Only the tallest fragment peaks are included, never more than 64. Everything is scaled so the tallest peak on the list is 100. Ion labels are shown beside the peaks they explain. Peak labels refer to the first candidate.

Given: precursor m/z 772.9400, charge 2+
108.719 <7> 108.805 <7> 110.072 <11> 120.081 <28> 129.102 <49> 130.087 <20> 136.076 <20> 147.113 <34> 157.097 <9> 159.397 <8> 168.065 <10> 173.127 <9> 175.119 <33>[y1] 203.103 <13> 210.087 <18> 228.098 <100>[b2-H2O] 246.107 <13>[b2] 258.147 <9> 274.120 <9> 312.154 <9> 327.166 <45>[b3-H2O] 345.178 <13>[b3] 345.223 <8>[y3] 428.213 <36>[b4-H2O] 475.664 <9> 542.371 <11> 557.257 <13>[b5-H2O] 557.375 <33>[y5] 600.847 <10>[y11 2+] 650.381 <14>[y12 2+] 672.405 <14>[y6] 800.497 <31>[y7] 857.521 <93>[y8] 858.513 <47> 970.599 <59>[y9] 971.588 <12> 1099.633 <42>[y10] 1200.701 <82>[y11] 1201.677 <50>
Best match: [+43.0058]-TTVTEIGKDVIGLR (confidence 0.90)
Modified residues: carbamylation on the N-terminus | Chemical formula: C66H117N19O23 | Precursor mass error: +5.5 ppm | Intensity explained: 61% | Bond coverage: 10 of 13 | Species: Homo sapiens | Neutral mass: 1543.865 Da

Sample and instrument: Sampled organism(s): Homo sapiens. Recorded for this sample: material: lung tissue; clinical group: lung squamous cell carcinoma tumor; method: label-free LC-MS/MS, Q Exactive, basic reversed-phase fractionation; fraction: bRPLC fraction 02. Fragmented by HCD.